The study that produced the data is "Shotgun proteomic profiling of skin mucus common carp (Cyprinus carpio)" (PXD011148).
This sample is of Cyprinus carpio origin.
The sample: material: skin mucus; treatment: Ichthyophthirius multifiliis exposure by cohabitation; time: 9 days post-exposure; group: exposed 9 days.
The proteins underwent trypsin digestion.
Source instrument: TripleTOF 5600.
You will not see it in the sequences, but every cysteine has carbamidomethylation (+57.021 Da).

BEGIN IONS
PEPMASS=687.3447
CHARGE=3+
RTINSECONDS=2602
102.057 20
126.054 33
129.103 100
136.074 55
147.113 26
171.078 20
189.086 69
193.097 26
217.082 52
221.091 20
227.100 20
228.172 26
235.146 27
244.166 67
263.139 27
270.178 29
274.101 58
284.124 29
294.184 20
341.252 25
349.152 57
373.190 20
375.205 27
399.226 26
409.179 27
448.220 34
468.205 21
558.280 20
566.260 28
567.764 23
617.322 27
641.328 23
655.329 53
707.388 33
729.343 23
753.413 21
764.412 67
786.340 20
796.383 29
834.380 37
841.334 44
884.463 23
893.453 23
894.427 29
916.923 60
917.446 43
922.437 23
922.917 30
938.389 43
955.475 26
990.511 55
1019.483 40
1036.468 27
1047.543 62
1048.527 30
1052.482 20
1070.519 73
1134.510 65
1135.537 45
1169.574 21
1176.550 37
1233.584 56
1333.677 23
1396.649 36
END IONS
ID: VKIEGPEMEGPEGGFKMPK (prob. 0.99)
Theoretical neutral mass: 2059.0118 Da
Precursor error: +0.2 ppm
Organism: Cyprinus carpio
Measured neutral mass: 2059.012 Da
Order not shown by the fragments: V1-K2, E4-E7, G14-K16
Annotated peaks:
129.10: y1-18
147.11: y1
228.17: b2
244.17: y2
284.12: internal-EGP
341.25: b3
375.21: y3
707.39: y6
753.41: b7
764.41: y7
884.46: b8
893.45: y8
916.92: y17^2
990.51: y9
1047.54: y10
1070.52: b10
1176.55: y11